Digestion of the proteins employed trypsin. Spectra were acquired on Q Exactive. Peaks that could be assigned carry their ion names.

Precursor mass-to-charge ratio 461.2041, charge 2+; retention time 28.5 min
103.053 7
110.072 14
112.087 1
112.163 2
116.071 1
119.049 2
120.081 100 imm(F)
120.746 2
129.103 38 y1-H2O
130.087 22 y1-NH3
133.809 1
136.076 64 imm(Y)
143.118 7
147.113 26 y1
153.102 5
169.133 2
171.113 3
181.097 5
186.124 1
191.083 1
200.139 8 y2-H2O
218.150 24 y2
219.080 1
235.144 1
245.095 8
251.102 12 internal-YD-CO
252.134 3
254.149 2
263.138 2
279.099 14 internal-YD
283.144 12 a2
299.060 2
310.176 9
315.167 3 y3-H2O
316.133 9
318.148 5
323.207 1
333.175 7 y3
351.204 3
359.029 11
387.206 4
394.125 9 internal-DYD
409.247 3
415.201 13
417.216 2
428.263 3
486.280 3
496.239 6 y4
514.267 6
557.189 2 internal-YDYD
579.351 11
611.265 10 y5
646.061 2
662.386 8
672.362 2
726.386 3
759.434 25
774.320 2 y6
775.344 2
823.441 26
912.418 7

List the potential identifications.
FYDYDAK [near certain]
Probable co-eluting peptide: VPM[+15.9949]AVVYK (2+), giving 310.18 = y2 | 409.25 = y3 | 415.20 = b4 | 514.27 = b5 | 579.35 = y5 | 726.39 = y6 | 823.44 = y7